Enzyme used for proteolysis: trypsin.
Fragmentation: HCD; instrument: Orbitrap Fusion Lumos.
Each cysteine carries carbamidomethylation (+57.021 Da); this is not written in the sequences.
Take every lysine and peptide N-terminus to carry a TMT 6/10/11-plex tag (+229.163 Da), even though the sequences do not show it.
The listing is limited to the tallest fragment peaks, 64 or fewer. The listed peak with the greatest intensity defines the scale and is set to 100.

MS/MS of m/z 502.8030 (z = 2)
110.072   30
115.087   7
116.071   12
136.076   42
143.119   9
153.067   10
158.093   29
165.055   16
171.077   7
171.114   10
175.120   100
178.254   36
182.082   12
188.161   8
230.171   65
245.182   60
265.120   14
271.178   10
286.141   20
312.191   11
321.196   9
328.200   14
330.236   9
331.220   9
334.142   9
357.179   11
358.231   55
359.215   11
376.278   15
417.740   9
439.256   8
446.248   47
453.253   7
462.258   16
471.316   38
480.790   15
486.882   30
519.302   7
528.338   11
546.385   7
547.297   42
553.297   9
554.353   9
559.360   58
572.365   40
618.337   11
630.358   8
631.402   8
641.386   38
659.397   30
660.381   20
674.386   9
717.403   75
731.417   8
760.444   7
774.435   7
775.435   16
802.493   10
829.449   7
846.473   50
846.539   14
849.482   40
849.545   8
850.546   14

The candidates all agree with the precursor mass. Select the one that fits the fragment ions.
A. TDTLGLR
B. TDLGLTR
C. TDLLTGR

A

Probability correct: 0.99
Identified fragments: y1 (175.120); y5 (559.360); y6 (674.386); b1 (331.220); b2 (446.248); b3 (547.297); b4 (660.381); b5 (717.403); y1-NH3 (158.093); y2-NH3 (271.178); y3-NH3 (328.200); a3 (519.302); cleaved tag (230.171)